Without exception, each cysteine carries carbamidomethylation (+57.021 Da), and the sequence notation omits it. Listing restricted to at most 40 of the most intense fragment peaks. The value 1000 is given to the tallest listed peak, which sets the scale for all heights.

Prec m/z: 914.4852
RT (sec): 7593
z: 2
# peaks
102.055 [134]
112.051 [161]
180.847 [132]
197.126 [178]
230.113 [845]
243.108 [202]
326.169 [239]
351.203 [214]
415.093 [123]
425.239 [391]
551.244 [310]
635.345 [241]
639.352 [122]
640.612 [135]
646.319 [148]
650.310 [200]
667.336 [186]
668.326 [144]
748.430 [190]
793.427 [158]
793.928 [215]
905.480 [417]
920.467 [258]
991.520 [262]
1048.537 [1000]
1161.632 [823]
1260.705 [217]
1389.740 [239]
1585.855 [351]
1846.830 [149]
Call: QNPVEVIGAGDIGAGVGFK - 99%
Modifications: none
Precursor error: +1.7 ppm
Explained intensity: 77%
Backbone bonds with an ion: 10 of 18
Precursor neutral mass: 1826.956 Da
Identified fragments: {"immonium E": 102.055, "internal-PV": 197.126, "b2": 243.108, "internal-PVE": 326.169, "y3": 351.203, "internal-PVEV": 425.239, "b5-NH3": 551.244, "y7": 635.345, "b6-NH3": 650.310, "b6": 667.336, "y8": 748.430, "y17++": 793.427, "y17++ 13C": 793.928, "parent-H2O++": 905.480, "y10": 920.467, "y11": 991.520, "y12": 1048.537, "y13": 1161.632, "y14": 1260.705, "y15": 1389.740, "y17": 1585.855}

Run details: Protein digestion was performed with trypsin. MS/MS on Orbitrap Exploris 480, fragmentation by HCD.